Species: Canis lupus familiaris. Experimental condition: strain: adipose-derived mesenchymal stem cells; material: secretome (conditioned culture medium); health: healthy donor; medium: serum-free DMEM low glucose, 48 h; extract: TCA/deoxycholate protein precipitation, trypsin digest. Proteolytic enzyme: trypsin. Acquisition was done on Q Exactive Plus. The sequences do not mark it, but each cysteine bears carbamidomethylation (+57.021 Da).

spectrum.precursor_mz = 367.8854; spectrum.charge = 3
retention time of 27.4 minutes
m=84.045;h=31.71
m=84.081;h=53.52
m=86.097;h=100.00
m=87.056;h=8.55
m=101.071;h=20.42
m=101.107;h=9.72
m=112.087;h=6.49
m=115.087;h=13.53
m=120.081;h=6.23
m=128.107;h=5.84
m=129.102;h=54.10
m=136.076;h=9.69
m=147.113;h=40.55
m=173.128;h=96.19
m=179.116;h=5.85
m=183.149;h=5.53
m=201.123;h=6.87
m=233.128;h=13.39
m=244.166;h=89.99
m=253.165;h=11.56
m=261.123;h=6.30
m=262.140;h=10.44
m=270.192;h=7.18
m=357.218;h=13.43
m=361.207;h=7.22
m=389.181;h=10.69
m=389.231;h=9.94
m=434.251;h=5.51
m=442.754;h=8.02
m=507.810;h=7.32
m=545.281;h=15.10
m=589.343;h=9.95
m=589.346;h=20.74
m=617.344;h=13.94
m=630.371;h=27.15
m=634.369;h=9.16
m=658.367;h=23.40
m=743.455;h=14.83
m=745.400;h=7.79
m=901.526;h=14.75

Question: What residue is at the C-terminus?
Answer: K (lysine).

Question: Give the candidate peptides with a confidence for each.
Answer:
  SLRPYQLPK [0.99]

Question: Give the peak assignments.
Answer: imm(Q-NH3) 84.045, imm(K-NH3) 84.081, imm(L/I) 86.097, imm(Q) 101.071, imm(K) 101.107, imm(R-NH3) 112.087, y1-H2O 129.102, imm(Y) 136.076, y1 147.113, a2 173.128, b3²⁺ 179.116, b2 201.123, int PY-CO 233.128, y2 244.166, int PY 261.123, int LR 270.192, int PYQ 389.181, y7-NH3²⁺ 442.754, y8²⁺ 507.810, int RPYQ 545.281, a5 589.346, b5 617.344, b6 745.400, y7 901.526

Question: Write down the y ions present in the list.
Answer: y1, y2, y7 and y8.